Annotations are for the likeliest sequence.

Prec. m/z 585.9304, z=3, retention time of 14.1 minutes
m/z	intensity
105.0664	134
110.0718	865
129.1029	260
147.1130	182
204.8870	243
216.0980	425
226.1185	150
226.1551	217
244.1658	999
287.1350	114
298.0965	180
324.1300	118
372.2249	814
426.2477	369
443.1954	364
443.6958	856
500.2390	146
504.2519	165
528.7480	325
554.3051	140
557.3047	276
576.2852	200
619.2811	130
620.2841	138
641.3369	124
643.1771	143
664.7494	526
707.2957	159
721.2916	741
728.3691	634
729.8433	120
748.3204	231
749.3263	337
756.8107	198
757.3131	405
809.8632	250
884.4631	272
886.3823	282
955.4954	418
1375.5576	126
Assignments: 110.0718 (imm H) | 129.1029 (y1-H2O) | 147.1130 (y1) | 226.1551 (y2-H2O) | 244.1658 (y2) | 298.0965 (b2) | 557.3047 (y11^2) | 643.1771 (b5) | 664.7494 (b12^2) | 721.2916 (b13^2) | 729.8433 (y14^2) | 756.8107 (b14^2) | 809.8632 (y15^2)
Proposed peptide: HC(+57.02)DDDGRTENGALAPK - 90%
Modifications: carbamidomethylation on C2
Chemical formula: C69H110N24O28S
Calculated monoisotopic mass: 1754.7642 Da
Error: +2.9 ppm
Cleavages seen: 7 of 15
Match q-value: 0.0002
Protein match: Zinc finger protein 24 (ZNF24, P17028)
Order not shown by the fragments: G6-A12
Looks chimeric with: SQAGVSSGAPPGR, charge 2, m/z 585.80; its peaks: 216.0980 (b2) | 287.1350 (b3) | 426.2477 (y4) | 554.3051 (y6) | 641.3369 (y7) | 728.3691 (y8) | 884.4631 (y10) | 955.4954 (y11)

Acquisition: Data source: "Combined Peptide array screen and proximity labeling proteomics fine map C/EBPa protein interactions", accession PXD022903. Material from Homo sapiens was analysed. Experimental condition: strain: NB4; material: cells; extract: neutravidin pulldown of biotinylated proteins; method: BioID, label-free DDA, Q Exactive HF-X. enzyme=trypsin. Peptides were fragmented with HCD.